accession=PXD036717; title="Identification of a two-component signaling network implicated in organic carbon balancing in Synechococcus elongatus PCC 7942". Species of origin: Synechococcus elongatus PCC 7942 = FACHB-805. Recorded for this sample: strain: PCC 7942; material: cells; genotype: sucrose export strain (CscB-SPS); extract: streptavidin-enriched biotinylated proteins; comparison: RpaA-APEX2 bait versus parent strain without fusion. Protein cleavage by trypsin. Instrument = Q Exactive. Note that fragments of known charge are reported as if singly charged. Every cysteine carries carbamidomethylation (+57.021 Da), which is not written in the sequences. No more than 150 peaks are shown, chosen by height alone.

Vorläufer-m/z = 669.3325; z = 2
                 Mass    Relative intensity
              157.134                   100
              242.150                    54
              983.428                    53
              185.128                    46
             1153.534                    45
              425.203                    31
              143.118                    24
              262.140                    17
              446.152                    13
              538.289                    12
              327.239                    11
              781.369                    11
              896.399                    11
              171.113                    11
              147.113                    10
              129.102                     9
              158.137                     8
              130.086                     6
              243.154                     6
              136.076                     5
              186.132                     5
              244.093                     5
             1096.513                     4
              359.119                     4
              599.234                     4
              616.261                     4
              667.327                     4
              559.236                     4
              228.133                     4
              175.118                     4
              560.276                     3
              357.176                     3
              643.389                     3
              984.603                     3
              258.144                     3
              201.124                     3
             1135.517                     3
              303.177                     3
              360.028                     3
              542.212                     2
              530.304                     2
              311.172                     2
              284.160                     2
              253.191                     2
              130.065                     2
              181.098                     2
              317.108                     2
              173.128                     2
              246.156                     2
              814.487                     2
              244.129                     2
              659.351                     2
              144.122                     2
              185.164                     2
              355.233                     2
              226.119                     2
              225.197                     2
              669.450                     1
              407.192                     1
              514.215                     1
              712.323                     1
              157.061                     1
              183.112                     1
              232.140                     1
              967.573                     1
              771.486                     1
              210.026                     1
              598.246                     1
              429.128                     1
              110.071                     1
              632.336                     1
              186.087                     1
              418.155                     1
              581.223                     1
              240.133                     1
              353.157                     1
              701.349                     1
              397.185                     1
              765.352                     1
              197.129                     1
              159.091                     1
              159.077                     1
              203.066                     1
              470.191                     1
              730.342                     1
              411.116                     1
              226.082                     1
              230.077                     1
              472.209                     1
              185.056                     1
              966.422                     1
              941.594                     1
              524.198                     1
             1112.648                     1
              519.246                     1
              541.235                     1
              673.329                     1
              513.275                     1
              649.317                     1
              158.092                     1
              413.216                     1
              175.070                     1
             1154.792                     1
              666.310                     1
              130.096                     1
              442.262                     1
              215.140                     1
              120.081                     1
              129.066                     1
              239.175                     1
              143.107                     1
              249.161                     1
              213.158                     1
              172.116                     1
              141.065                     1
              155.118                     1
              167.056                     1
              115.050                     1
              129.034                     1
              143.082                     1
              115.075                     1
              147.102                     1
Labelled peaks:
129.102,y1-H2O
130.086,y1-NH3
136.076,Imm-Y
143.118,int(LG-CO)
144.122,int(LG-CO) isotope
147.113,y1
157.134,a2
158.137,a2 isotope
171.113,int(LG)
172.116,int(LG) isotope
173.128,int(LS-CO)
175.070,int(SD-CO)
183.112,int(LS-H2O)
185.056,int(SD-H2O)
185.128,b2
186.132,b2 isotope
201.124,int(LS)
203.066,int(SD)
226.082,int(NE-H2O)
230.077,int(DN)
240.133,int(GLS-H2O)
242.150,b3
243.154,b3 isotope
244.093,int(NE)
244.129,y2-H2O
258.144,int(GLS)
262.140,y2
317.108,int(SDN)
327.239,a4
355.233,b4
357.176,int(NEI)
359.119,int(DNE)
407.192,y3-H2O
425.203,y3
442.262,b5
446.152,int(SDNE)
538.289,y4
649.317,y5-H2O
667.327,y5
781.369,y6
896.399,y7
983.428,y8
1096.513,y9
1135.517,y10-H2O
1153.534,y10
Candidates, best first:
- ALGLSDNEIYDK, probability 0.99
Measured neutral mass: 1336.650 Da
Residues the ladder does not order: A1-L2